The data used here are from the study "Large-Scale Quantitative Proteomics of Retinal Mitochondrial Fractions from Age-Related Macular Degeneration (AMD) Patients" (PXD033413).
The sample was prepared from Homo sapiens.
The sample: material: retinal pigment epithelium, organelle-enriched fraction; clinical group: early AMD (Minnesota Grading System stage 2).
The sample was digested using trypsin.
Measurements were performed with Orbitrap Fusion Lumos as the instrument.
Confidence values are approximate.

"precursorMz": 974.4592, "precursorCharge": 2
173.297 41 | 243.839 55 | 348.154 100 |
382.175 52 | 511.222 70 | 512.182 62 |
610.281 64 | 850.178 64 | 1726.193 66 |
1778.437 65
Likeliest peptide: FFSEVDANLMLALYNNS (0.60)
Observed mass: 1946.904 Da
Labelled peaks:
173.297 41 = n/a | 243.839 55 = n/a | 348.154 100 = n/a |
382.175 52 = b3 | 511.222 70 = b4 | 512.182 62 = n/a |
610.281 64 = b5 | 850.178 64 = n/a | 1726.193 66 = n/a |
1778.437 65 = n/a